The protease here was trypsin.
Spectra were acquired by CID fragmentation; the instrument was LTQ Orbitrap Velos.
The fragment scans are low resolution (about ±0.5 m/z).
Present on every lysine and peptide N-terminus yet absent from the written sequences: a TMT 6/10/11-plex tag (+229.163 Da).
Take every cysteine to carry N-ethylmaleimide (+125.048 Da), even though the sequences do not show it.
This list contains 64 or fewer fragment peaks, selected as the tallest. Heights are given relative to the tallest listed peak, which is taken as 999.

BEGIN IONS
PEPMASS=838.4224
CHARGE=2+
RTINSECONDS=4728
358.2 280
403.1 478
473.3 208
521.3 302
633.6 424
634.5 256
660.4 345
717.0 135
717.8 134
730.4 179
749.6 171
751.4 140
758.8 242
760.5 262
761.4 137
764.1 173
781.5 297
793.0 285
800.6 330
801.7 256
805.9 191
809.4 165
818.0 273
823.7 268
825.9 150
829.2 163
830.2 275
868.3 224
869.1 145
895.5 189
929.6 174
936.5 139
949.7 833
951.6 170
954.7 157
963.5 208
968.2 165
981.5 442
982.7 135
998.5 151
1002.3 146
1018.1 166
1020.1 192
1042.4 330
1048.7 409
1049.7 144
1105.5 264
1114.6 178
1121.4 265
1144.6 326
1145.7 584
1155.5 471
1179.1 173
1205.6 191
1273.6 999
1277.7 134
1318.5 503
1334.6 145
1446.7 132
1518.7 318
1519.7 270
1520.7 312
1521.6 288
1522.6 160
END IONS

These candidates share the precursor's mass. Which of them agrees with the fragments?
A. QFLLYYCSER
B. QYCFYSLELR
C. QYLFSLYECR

C: QYLFSLYECR.

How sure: firm
Fragment assignments: {"403.1": "y2", "895.5": "y6", "1042.4": "y7", "1155.5": "y8", "1318.5": "y9", "358.2": "b1", "521.3": "b2", "781.5": "b4", "868.3": "b5", "981.5": "b6", "1144.6": "b7", "1273.6": "b8", "963.5": "b6-H2O", "982.7": "b6 M+1"}